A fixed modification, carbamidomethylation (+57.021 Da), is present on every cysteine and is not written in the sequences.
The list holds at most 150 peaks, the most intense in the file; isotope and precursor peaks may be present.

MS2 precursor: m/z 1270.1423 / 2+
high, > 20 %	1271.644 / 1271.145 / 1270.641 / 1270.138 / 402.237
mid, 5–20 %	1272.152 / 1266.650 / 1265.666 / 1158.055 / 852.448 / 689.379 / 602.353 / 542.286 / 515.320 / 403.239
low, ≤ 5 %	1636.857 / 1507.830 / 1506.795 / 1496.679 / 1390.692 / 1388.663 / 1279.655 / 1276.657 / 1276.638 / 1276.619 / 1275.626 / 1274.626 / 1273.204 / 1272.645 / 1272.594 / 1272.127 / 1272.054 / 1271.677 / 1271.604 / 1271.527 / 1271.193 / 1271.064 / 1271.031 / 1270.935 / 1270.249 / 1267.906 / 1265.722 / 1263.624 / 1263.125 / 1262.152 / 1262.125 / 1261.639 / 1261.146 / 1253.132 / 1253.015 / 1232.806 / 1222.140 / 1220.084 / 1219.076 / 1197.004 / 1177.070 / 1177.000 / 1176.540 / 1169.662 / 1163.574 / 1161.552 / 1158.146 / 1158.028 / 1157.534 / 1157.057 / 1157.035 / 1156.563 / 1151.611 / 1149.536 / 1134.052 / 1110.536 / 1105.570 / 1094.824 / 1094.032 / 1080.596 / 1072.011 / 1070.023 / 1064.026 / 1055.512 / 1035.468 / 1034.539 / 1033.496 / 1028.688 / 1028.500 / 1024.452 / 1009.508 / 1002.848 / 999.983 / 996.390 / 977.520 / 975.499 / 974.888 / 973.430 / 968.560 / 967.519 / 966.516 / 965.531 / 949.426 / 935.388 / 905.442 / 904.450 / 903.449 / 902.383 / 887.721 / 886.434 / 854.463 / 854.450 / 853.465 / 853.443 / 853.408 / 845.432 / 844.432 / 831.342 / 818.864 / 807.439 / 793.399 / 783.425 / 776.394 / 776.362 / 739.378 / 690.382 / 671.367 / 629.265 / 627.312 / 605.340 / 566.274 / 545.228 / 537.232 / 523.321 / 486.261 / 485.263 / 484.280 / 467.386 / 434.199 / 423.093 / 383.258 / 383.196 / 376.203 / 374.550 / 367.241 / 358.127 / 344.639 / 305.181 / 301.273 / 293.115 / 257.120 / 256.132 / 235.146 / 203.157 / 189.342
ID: LLEEGSFQEQINWIYSSLPASK (confidence 0.99)
Modified residues: none
Chemical formula: C116H175N27O37
Calculated mass: 2538.2642 Da
Precursor error: +2.3 ppm
Share of listed intensity explained: 40%
Species: Homo sapiens
Stretches of unproven order: S6-F7, Q8-E9, A20-K22
Assigned peaks: precursor++ M+1 = 1270.64; precursor++ = 1270.14; y4 = 402.24; y7 = 689.38; y4 M+1 = 403.24; y8 = 852.45; y5 = 515.32; y6 = 602.35; y11 = 1265.67; b5 = 542.29; y9 = 965.53; y10 = 1151.61; y20++ = 1157.04; b7 = 776.39; y3 = 305.18; precursor-H2O++ = 1261.15; b9 = 1033.50; y20++ M+1 = 1157.53; y7 M+1 = 690.38; b12 = 1388.66; y13 = 1506.80; b8-H2O = 886.43; y7-H2O = 671.37; y20++ M+2 = 1158.03; b4 = 485.26; b11 = 1274.63; b10 = 1161.55; precursor-H2O++ M+1 = 1261.64

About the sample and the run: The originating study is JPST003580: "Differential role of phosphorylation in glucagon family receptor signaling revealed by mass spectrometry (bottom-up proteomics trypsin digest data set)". Organism: Homo sapiens. Sample conditions: strain: FreeStyle 293-F; material: cells; treatment: glucagon (1-29); dose: 1 µM; time: 10 min. Proteins were cut into peptides with trypsin.